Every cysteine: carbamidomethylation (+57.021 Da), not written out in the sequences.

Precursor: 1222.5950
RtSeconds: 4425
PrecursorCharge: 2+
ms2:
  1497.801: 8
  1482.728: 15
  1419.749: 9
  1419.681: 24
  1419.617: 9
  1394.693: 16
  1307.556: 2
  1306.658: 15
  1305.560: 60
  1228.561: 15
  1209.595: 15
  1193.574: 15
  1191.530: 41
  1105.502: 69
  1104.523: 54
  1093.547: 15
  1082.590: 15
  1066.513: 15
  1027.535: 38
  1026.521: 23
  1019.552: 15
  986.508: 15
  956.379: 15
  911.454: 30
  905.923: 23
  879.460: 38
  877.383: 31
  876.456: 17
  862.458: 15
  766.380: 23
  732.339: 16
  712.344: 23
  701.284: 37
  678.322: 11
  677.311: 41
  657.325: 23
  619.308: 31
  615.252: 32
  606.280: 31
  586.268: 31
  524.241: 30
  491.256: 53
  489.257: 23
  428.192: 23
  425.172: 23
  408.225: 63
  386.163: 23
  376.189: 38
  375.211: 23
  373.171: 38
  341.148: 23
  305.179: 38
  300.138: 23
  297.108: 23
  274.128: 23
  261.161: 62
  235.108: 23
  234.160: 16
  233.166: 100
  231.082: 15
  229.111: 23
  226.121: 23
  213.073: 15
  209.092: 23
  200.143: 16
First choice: FLFLDKDFINSPMAQADWSAK 90%
Mods: none
Share of listed intensity explained: 45%
Backbone bonds with an ion: 11 of 20
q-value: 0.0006
Observed mass: 2443.175 Da
Order not shown by the fragments: F1-L2, L4-D7, P12-Q15, S19-K21
Peak annotations: y3 at 305.179, y4 at 491.256, y5 at 606.280, y6 at 677.311, y10 at 1104.523, y11 at 1191.530, y12 at 1305.560, b2 at 261.161, b3 at 408.225, b7 at 879.460, b8 at 1026.521, b12-H2O at 1419.749, b16-NH3++ at 911.454, b19-NH3++ at 1105.502, a2 at 233.166, int PMA at 300.138, int AQAD at 386.163, int PMAQ at 428.192

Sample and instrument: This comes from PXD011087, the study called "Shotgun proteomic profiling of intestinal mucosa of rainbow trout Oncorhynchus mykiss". Organism of origin: Oncorhynchus mykiss. Sample conditions: material: posterior intestinal mucosa; treatment: mock exposure (sterile tryptic soya broth); time: 3 days post exposure; extract: FASP tryptic digest. The digesting enzyme was trypsin. What were the spectra measured on? TripleTOF 5600.